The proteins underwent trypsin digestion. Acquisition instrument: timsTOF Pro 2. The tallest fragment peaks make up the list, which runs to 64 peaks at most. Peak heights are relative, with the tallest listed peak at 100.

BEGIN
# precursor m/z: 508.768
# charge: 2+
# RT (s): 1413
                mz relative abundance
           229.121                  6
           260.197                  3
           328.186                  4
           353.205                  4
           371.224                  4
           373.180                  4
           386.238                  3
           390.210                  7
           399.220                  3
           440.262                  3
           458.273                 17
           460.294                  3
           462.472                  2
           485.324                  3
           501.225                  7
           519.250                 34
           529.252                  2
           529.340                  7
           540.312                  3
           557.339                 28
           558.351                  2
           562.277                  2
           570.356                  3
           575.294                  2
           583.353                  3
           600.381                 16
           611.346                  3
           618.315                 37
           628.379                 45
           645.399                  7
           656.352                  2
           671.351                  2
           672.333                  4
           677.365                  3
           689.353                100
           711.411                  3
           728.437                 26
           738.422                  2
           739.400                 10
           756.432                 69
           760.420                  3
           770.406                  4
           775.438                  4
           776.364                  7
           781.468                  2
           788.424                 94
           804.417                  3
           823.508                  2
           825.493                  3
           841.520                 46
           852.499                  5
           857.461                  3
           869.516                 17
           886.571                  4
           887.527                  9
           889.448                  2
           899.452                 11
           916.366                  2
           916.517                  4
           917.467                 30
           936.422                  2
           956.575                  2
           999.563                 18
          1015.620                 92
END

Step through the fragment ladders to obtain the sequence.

Converting the precursor at m/z 508.768 (2+) to neutral mass gives 1015.521 Da.

Start at 19.018 (water plus a proton) and follow the y series from the C-terminus:
y 390.210: +371.192 = unidentified residues
y 519.250: +129.040 = E
y 618.315: +99.065 = V
y 689.353: +71.038 = A
y 788.424: +99.071 = V
y 917.467: +129.043 = E
End of the y ladder to MH+: 99.06 = V

b ladder, starting at 1.007 for a proton, read from the N-terminus:
b2 229.121: +228.114 = a gap that fits D + L/I, or E + V (order open)
b3 328.186: +99.065 = V
b4 399.220: +71.034 = A

These singly charged ions give only part of the sequence: VEVAVE<371.192>.

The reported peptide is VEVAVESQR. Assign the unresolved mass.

The gap of 371.192 is SQR, calculated 371.192.
Calculated mass 1015.530 Da; observed 1015.521 Da.

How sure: near certain
Peak identities: y3 (390.210), y4 (519.250), y5 (618.315), y6 (689.353), y7 (788.424), y8 (917.467), b2 (229.121), b3 (328.186), b4 (399.220), y3-17 (373.180), y6-18 (671.351), y6-17 (672.333), y7-18 (770.406), y8-18 (899.452)